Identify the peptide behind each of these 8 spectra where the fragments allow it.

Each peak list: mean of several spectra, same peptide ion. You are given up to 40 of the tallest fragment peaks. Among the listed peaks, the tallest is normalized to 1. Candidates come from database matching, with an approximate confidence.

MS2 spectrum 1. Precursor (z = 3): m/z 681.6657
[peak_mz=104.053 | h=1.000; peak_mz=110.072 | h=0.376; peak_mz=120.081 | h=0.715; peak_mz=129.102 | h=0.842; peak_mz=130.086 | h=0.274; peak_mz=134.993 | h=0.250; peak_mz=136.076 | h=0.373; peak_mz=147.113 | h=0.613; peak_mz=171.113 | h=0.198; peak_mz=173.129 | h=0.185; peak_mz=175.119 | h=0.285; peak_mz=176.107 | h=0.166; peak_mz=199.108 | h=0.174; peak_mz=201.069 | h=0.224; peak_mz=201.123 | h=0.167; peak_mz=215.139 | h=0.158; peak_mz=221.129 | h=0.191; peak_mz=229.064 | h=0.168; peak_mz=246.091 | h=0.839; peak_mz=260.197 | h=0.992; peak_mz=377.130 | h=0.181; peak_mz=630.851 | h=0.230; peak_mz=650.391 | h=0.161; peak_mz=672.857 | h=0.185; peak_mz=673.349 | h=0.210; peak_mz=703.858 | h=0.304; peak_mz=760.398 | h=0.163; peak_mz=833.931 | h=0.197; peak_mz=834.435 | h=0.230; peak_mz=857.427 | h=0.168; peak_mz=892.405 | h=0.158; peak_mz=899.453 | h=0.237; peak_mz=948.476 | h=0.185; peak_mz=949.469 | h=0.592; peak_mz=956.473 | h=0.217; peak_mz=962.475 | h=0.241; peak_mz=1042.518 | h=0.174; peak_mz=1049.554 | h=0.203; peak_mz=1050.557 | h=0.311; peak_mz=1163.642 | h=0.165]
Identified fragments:
| m/z | ion |
|---|---|
| 147.113 | y1 |
| 260.197 | y2 |
| 650.391 | y5 |
| 1042.518 | y8 |
| 703.858 | y11(2+) |
| 760.398 | y12(2+) |
| 833.931 | y13(2+) |
| 899.453 | y14(2+) |
| 956.473 | y15(2+) |
| 246.091 | b2 |
| 377.130 | b3 |
| 892.405 | b14(2+) |
| 129.102 | y1-H2O |
| 130.086 | y1-NH3 |
| 229.064 | b2-NH3 |
| 104.053 | imm M |
| 110.072 | imm H |
| 120.081 | imm F |
| 136.076 | imm Y |
| 834.435 | y13(2+) iso1 |
Suggested sequence: MNMFLHNINYDKFDIK (secure, 99%)

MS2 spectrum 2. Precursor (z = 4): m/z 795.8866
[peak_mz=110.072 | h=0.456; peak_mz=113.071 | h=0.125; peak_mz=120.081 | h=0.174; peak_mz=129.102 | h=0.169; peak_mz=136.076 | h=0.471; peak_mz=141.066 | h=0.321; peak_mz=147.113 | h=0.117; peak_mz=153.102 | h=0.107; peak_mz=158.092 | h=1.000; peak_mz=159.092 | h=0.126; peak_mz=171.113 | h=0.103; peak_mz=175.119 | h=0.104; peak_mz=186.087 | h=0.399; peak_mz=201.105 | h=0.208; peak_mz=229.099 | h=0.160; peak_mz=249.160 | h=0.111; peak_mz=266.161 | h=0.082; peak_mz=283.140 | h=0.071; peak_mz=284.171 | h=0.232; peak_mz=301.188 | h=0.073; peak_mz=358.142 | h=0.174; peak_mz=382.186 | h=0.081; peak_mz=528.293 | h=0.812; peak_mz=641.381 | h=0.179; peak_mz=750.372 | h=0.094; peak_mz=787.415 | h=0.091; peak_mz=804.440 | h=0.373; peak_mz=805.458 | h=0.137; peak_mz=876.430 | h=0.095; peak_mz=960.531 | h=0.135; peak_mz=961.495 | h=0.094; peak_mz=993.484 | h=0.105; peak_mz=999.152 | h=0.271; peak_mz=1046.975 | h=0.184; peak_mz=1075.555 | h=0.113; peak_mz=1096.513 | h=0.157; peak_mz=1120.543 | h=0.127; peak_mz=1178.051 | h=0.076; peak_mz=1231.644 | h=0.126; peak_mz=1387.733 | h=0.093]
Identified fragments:
| m/z | ion |
|---|---|
| 147.113 | y1 |
| 284.171 | y2 |
| 528.293 | y4 |
| 641.381 | y5 |
| 804.440 | y6 |
| 960.531 | y8 |
| 1075.555 | y9 |
| 1231.644 | y11 |
| 1387.733 | y13 |
| 999.152 | y26(3+) |
| 186.087 | b2 |
| 283.140 | b3 |
| 129.102 | y1-H2O |
| 266.161 | y2-H2O |
| 787.415 | y6-NH3 |
| 158.092 | a2 |
| 201.105 | int. PM-CO |
| 229.099 | int. PM |
| 358.142 | int. PME |
| 382.186 | int. PFH |
| 110.072 | imm H |
| 120.081 | imm F |
| 136.076 | imm Y |
| 159.092 | a2 iso1 |
Suggested sequence: NAPMEAFTEKDQFFHGVGVDGVYLPFHK (probable, 90%)

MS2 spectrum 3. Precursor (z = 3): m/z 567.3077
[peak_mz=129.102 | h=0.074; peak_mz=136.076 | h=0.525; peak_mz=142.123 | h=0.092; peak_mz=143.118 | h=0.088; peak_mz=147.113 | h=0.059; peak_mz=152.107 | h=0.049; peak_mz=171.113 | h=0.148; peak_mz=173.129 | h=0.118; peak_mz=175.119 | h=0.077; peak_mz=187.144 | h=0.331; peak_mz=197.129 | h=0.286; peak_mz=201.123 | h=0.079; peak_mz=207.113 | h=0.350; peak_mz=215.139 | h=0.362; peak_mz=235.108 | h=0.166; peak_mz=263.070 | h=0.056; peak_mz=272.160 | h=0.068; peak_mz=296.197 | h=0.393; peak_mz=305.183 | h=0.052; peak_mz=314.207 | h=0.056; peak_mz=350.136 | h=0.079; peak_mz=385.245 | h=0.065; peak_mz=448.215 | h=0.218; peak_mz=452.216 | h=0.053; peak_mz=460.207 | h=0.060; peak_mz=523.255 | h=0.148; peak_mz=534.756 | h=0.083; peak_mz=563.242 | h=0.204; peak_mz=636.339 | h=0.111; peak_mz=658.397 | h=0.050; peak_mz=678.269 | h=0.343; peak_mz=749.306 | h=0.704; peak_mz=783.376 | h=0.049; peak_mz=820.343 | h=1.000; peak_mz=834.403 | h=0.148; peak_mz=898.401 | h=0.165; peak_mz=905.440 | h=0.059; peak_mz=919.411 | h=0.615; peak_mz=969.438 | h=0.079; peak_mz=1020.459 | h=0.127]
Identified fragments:
| m/z | ion |
|---|---|
| 175.119 | y1 |
| 658.397 | y6 |
Suggested sequence: NVVRETDEVGKGQIR (uncertain, 60%); something unlisted (uncertain, 40%)

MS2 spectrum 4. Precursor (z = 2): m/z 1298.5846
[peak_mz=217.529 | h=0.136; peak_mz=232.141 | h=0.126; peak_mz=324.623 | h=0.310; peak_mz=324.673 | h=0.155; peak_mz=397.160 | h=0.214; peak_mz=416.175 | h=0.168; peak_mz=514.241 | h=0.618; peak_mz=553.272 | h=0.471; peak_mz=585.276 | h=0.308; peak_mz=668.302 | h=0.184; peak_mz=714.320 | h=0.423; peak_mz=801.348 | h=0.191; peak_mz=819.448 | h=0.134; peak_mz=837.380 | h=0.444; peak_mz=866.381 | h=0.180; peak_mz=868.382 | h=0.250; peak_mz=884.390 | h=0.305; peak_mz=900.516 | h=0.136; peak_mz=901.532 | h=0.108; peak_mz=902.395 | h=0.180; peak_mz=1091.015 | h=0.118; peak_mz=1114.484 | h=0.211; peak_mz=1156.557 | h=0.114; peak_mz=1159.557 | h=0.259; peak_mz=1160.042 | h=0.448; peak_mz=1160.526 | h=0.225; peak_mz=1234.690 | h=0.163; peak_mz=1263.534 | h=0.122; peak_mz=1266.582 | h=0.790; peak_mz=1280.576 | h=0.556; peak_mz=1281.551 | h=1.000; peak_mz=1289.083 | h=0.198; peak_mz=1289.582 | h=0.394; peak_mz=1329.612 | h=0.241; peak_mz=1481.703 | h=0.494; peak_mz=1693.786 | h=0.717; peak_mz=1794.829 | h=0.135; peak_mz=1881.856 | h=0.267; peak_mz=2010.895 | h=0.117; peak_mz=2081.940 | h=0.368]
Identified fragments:
| m/z | ion |
|---|---|
| 553.272 | y4 |
| 668.302 | y5 |
| 868.382 | y7 |
| 1266.582 | y11 |
| 1481.703 | y13 |
| 1693.786 | y15 |
| 1794.829 | y16 |
| 1881.856 | y17 |
| 2010.895 | y18 |
| 2081.940 | y19 |
| 1091.015 | y20(2+) |
| 1159.557 | y21(2+) |
| 714.320 | b13(2+) |
| 1289.582 | p-H2O(2+) |
| 1160.042 | y21(2+) iso1 |
| 1160.526 | y21(2+) iso2 |
Suggested sequence: N(deam)YHVAESTPDSKPAMVAEDYTNR (secure, 99%)

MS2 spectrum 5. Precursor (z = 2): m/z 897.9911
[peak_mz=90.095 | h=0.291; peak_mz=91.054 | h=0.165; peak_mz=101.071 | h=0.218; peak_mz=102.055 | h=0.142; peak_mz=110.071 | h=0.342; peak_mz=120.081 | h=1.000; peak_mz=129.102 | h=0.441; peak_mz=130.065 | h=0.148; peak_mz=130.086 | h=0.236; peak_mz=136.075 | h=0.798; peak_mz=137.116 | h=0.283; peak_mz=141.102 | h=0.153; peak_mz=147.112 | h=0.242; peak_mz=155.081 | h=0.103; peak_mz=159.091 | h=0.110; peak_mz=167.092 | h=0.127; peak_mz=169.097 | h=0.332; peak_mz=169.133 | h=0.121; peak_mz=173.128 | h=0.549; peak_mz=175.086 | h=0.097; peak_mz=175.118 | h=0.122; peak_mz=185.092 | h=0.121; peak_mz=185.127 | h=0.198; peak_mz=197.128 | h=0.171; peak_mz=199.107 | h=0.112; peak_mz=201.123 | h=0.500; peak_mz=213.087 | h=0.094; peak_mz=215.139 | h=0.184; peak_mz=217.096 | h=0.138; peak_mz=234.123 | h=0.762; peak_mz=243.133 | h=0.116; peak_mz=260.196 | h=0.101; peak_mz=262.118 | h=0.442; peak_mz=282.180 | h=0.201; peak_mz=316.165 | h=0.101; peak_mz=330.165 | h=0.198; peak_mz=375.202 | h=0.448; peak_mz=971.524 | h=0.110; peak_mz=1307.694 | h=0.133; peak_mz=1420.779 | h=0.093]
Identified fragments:
| m/z | ion |
|---|---|
| 147.112 | y1 |
| 260.196 | y2 |
| 1307.694 | y12 |
| 1420.779 | y13 |
| 262.118 | b2 |
| 375.202 | b3 |
| 129.102 | y1-H2O |
| 130.086 | y1-NH3 |
| 234.123 | a2 |
| 185.127 | int. AL |
| 197.128 | int. LT-H2O |
| 215.139 | int. LT |
| 102.055 | imm E |
| 120.081 | imm F |
| 136.075 | imm Y |
Suggested sequence: NFLLTEALRGEGAYLK (probable, 90%)

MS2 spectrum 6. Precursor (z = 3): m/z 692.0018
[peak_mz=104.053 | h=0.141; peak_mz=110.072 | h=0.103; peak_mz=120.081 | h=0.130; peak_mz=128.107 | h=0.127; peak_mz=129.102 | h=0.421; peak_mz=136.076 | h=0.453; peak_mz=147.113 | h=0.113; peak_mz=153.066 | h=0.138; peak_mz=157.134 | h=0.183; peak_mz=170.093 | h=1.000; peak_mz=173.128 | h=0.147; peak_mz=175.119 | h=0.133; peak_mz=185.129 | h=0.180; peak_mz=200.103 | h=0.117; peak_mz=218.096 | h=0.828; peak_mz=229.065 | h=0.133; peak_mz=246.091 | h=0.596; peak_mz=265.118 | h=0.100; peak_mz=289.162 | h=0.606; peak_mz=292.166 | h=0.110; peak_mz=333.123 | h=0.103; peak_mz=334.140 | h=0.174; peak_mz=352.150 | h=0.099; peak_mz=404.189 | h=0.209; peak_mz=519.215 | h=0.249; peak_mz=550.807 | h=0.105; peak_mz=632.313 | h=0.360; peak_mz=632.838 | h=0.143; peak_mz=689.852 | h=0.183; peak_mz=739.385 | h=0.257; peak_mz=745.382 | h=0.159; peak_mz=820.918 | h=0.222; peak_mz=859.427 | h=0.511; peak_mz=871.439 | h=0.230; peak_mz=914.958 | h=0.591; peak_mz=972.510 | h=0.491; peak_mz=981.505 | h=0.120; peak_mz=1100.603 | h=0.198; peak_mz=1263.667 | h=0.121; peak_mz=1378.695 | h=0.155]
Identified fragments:
| m/z | ion |
|---|---|
| 175.119 | y1 |
| 289.162 | y2 |
| 404.189 | y3 |
| 519.215 | y4 |
| 745.382 | y6 |
| 859.427 | y7 |
| 972.510 | y8 |
| 1100.603 | y9 |
| 550.807 | y9(2+) |
| 1263.667 | y10 |
| 1378.695 | y11 |
| 689.852 | y11(2+) |
| 739.385 | y12(2+) |
| 820.918 | y13(2+) |
| 871.439 | y14(2+) |
| 914.958 | y15(2+) |
| 246.091 | b2 |
| 333.123 | b3 |
| 229.065 | b2-NH3 |
| 218.096 | a2 |
| 265.118 | int. TY |
| 292.166 | int. YK |
| 334.140 | int. STY-H2O |
| 352.150 | int. STY |
| 104.053 | imm M |
| 136.076 | imm Y |
Suggested sequence: NMSTYVDYKINLLDDNR (secure, 99%)

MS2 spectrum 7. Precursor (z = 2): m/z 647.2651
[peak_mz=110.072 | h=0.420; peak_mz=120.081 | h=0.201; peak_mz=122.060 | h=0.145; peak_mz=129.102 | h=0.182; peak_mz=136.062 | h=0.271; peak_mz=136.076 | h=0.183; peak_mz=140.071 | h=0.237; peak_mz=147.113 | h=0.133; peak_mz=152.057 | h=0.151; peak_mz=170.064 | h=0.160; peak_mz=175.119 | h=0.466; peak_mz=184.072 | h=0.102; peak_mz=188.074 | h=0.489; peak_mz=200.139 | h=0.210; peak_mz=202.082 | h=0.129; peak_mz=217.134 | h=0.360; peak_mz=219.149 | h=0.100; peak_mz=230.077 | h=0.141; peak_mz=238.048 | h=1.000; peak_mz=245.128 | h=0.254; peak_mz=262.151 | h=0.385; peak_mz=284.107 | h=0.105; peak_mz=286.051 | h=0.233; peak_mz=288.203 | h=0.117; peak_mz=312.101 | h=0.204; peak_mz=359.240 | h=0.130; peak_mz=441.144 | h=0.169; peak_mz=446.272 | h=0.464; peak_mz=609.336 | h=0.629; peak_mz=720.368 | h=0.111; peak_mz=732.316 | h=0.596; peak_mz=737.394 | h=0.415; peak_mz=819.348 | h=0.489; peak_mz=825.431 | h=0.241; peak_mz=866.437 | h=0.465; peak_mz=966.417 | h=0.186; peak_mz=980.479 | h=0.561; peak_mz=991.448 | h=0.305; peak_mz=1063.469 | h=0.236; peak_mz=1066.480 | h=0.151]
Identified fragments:
| m/z | ion |
|---|---|
| 175.119 | y1 |
| 262.151 | y2 |
| 732.316 | y6 |
| 819.348 | y7 |
| 966.417 | y8 |
| 1063.469 | y9 |
| 120.081 | imm F |
Suggested sequence: N(deam)DPFSPEEDSR (secure, 99%)

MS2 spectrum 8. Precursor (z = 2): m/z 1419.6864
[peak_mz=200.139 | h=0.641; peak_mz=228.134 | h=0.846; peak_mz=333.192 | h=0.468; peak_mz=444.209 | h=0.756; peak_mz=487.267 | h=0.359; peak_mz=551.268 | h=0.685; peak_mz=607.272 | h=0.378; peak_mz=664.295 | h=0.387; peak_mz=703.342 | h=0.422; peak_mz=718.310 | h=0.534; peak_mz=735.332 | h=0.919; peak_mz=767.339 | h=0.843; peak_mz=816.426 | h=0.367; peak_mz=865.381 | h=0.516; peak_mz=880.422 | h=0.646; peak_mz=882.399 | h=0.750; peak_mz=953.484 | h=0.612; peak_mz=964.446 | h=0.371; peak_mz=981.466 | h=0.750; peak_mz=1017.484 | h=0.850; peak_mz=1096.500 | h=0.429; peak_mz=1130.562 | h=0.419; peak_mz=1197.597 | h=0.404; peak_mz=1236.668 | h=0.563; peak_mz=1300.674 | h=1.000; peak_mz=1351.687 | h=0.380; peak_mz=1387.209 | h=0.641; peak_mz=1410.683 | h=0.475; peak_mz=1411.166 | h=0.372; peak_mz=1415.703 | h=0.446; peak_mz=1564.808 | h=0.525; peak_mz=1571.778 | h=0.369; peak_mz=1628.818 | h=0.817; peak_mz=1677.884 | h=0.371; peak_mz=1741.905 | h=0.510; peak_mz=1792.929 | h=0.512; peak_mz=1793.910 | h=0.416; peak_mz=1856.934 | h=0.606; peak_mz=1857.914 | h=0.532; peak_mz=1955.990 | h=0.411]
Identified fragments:
| m/z | ion |
|---|---|
| 333.192 | y2 |
| 551.268 | y4 |
| 767.339 | y6 |
| 880.422 | y7 |
| 1017.484 | y8 |
| 1130.562 | y9 |
| 1300.674 | y11 |
| 1415.703 | y12 |
| 1571.778 | y14 |
| 1628.818 | y15 |
| 1741.905 | y16 |
| 1856.934 | y17 |
| 1955.990 | y18 |
| 1197.597 | y22(2+) |
| 487.267 | y4-CH4SO |
| 703.342 | y6-CH4SO |
| 816.426 | y7-CH4SO |
| 953.484 | y8-CH4SO |
| 1236.668 | y11-CH4SO |
| 1351.687 | y12-CH4SO |
| 1564.808 | y15-CH4SO |
| 1677.884 | y16-CH4SO |
| 1792.929 | y17-CH4SO |
| 718.310 | b7-H2O |
| 865.381 | b8-H2O |
| 964.446 | b9-H2O |
| 1410.683 | p-H2O(2+) |
| 1411.166 | p-NH3(2+) |
| 228.134 | int. LGG |
| 1793.910 | y17-CH4SO iso1 |
| 1857.914 | y17 iso1 |
Suggested sequence: N(deam)LTDYGAFVDLGGVDGLLHITDM(ox)AWK (secure, 99%)

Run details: Taxon: Escherichia coli. Tandem mass spectra were obtained by HCD.